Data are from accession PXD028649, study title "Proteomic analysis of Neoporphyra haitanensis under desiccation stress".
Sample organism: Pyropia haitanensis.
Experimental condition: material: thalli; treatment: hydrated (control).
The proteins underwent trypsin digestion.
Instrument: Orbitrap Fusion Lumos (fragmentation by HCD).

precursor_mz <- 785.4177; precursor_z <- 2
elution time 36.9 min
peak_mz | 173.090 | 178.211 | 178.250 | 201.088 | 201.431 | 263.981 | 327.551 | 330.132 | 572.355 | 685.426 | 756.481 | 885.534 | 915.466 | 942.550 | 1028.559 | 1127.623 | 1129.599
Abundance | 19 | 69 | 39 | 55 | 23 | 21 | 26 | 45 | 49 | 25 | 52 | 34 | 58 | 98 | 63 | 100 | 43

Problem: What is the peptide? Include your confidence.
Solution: AEELGQGEAIAVNLR [confident, 99%]

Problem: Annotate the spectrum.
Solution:
173.090	a2
201.088	b2
330.132	b3
572.355	y5
685.426	y6
756.481	y7
885.534	y8
942.550	y9
1127.623	y11

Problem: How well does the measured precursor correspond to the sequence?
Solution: +3.2 ppm, based on a calculated m/z of 785.4152.

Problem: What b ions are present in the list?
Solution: b2 and b3.

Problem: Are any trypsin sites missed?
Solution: None were missed.